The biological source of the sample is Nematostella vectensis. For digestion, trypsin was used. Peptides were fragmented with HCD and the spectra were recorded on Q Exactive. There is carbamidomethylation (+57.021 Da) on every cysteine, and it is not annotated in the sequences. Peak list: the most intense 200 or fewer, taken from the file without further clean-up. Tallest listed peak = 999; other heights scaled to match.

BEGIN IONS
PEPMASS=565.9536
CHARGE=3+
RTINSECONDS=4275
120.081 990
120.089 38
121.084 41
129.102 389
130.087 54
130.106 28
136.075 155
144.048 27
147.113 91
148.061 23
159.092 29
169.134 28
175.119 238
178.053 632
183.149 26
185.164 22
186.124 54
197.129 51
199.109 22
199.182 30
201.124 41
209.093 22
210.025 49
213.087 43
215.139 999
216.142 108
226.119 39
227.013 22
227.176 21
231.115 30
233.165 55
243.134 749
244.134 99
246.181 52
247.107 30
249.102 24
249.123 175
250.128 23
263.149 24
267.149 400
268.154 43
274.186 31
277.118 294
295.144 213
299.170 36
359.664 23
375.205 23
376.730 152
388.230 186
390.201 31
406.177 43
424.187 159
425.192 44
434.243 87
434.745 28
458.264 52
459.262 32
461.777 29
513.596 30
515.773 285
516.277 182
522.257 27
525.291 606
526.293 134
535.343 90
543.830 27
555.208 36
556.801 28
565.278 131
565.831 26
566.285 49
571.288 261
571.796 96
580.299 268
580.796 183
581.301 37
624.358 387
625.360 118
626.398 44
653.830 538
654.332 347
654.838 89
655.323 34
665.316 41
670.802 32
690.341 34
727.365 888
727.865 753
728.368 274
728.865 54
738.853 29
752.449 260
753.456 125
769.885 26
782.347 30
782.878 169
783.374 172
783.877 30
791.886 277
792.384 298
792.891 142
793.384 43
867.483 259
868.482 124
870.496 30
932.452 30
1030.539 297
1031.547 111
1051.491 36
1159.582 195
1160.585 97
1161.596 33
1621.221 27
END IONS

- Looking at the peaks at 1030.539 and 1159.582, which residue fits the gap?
  Gap 129.043: glutamate (E), residue mass 129.043.

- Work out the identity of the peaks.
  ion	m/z
y1	175.12
y2	274.19
y3	388.23
y4	525.29
y4^2	263.15
y5	624.36
y6	752.45
y6^2	376.73
y7	867.48
y7^2	434.24
y8	1030.54
y8^2	515.77
y9	1159.58
y9^2	580.30
y10^2	653.83
y11^2	727.37
y12^2	791.89
b2	243.13
b3	390.20
y9-H2O^2	571.29
y12-H2O^2	782.88
a2	215.14
int(EF-CO)	249.12
int(FF-CO)	267.15
int(EF)	277.12
int(FF)	295.14
int(EFF-H2O)	406.18
int(EFF)	424.19
int(FEYD)	555.21
imm F	120.08
imm Y	136.08
imm F isotope	121.08
a2 isotope	216.14
int(EF-CO) isotope	250.13
int(FF-CO) isotope	268.15
int(EFF) isotope	425.19
y7^2 isotope	434.75
y8^2 isotope	516.28
y4 isotope	526.29
y9^2 isotope	580.80
y9^2 2nd isotope	581.30
y5 isotope	625.36
y10^2 isotope	654.33
y10^2 2nd isotope	654.84
y11^2 isotope	727.87
y11^2 2nd isotope	728.37
y11^2 3rd isotope	728.87
y6 isotope	753.46
y12-H2O^2 isotope	783.37
y12-H2O^2 2nd isotope	783.88
y12^2 isotope	792.38
y12^2 2nd isotope	792.89
y7 isotope	868.48
y8 isotope	1031.55
y9 isotope	1160.59
y9 2nd isotope	1161.60

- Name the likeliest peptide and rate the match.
  IEFFEYDKVHNVR
Confidence in the match: very strong

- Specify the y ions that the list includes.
  y1, y2, y3, y4, y5, y6, y7, y8, y9, y10, y11 and y12.

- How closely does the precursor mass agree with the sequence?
  We calculate m/z 565.9545, so the error is -1.6 ppm.

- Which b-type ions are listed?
  b2 and b3.